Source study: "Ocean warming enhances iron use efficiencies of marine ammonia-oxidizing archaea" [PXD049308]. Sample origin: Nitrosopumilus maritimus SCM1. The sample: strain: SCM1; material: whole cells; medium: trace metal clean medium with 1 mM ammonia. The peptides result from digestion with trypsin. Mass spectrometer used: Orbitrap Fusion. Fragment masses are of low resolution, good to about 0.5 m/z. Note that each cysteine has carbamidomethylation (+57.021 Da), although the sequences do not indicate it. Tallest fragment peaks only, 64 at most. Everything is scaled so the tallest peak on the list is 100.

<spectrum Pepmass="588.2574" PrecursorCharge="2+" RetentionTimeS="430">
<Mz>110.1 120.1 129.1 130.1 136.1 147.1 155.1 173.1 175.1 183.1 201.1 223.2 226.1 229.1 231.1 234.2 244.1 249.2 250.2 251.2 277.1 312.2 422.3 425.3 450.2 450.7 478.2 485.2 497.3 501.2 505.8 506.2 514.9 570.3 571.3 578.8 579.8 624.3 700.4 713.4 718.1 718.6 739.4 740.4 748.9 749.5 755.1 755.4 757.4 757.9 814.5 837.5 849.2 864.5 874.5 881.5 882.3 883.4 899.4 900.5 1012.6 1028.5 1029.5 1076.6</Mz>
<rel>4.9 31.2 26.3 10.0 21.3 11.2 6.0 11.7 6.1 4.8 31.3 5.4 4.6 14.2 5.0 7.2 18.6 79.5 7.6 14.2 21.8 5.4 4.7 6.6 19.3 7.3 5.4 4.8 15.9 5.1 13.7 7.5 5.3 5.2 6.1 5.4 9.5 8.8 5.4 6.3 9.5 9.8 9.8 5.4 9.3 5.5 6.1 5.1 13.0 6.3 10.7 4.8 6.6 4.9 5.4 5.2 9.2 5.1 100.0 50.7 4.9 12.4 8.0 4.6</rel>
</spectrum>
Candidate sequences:
1. FECDSDKFK, 99%
Mods: only the fixed ones
Molecular formula: C51H74N12O18S
Monoisotopic mass: 1174.4965 Da
Intensity explained: 49%
Bonds covered: 7 of 8
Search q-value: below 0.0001
Assignments: 129.1 = y1-H2O, 147.1 = y1, 249.2 = a2, 277.1 = b2, 422.3 = y3, 450.2 = y7 2+, 505.8 = y8-H2O 2+, 514.9 = y8 2+, 624.3 = y5, 739.4 = y6, 740.4 = y6 13C, 864.5 = b7-H2O, 881.5 = y7-H2O, 882.3 = b7, 883.4 = b7 13C, 899.4 = y7, 900.5 = y7 13C, 1028.5 = y8